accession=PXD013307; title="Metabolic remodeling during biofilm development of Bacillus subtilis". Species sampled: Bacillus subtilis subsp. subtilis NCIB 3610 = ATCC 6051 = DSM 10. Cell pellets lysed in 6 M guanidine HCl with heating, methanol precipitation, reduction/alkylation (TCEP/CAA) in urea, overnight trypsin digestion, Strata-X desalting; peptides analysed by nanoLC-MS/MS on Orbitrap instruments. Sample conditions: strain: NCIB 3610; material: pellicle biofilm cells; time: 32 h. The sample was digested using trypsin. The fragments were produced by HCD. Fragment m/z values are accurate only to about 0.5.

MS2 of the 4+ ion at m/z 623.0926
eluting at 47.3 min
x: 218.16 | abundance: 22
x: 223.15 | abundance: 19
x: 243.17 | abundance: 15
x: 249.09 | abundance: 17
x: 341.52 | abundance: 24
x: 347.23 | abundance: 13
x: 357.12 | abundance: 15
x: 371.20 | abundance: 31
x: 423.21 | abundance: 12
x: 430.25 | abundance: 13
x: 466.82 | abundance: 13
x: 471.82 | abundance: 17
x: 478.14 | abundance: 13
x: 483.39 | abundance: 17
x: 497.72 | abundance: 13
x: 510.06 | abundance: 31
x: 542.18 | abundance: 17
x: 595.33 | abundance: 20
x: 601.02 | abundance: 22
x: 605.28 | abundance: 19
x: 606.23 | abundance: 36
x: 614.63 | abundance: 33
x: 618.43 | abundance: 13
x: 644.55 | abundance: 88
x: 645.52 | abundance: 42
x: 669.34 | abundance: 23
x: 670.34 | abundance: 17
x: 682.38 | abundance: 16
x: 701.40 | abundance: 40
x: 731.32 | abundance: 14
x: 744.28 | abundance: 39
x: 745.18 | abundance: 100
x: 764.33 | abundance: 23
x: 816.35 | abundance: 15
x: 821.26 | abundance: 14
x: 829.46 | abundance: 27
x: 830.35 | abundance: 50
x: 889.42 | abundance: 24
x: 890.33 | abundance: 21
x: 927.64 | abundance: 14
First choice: KIAGLEGYGLSISERVPLQMEAK 0.50 or KIAGLEGYGLSISERVPIQMEAK 0.50
The sequence fits with Ile and with Leu.
Annotated peaks (first sequence): [(218.16, "y2"), (347.23, "y3"), (478.14, "y4"), (606.23, "y5"), (816.35, "y7"), (601.02, "y10^2"), (644.55, "y11^2"), (430.25, "y11^3"), (744.28, "y13^2"), (829.46, "y15^2"), (483.39, "b5"), (669.34, "b7"), (889.42, "b9"), (595.33, "b6-NH3")]